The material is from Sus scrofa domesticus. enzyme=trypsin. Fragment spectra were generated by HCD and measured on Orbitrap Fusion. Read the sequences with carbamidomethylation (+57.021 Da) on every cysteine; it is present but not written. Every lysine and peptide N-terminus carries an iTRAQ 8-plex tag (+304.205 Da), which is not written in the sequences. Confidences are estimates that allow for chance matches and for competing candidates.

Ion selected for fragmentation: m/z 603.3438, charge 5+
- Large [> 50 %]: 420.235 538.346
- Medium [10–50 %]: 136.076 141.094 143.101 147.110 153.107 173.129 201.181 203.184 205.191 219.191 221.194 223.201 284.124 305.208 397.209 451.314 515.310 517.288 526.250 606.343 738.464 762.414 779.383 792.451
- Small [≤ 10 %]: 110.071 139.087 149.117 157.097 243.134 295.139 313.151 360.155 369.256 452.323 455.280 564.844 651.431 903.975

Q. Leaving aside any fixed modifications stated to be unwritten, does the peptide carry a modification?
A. None.

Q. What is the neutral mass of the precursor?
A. Evaluating 5 × (m/z − 1.00728) gives 3011.683 Da.

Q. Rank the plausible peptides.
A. DPFDKPSQPGELEILSISK 99%

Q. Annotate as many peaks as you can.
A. 243.134 [internal-EL], 284.124 [internal-PGE], 295.139 [internal-PSQ-H2O], 313.151 [internal-PSQ], 360.155 [internal-PFD], 420.235 [b1], 451.314 [y1], 517.288 [b2], 526.250 [internal-PGELE], 538.346 [y2], 606.343 [b5²⁺], 651.431 [y3], 738.464 [y4], 762.414 [b8²⁺], 779.383 [b4], 792.451 [internal-PFDK], 903.975 [b11²⁺]

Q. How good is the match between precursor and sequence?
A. The calculated m/z is 603.3462, so the error is -4.0 ppm.

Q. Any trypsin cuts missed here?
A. Missed cleavages: none.

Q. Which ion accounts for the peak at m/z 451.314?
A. m/z 451.314 = y1; the last residue (K), charge 1+.